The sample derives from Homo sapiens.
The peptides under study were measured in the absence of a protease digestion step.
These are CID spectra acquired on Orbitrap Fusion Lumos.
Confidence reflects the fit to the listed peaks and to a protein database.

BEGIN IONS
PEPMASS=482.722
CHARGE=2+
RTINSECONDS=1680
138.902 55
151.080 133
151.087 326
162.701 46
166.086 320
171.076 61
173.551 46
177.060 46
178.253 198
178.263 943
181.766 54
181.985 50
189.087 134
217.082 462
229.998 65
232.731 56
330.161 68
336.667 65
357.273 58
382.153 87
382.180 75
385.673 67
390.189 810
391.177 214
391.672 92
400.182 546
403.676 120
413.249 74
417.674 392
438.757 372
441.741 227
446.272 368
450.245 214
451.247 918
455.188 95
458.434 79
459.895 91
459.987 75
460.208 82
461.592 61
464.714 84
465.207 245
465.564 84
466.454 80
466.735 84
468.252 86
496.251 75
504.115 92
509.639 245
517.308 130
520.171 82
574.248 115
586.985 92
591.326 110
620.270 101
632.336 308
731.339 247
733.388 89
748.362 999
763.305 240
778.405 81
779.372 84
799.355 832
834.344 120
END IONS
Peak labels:
y1 166.086
a2 189.087
b2 217.082
b7-H2O++ 391.177
b7-NH3++ 391.672
b7++ 400.182
b5 574.248
y6-NH3 731.339
y6 748.362
b7 799.355
Interpretation: TDNKDPQF, speculative / SEKDGGPQF, speculative
Different peptides fit this precursor.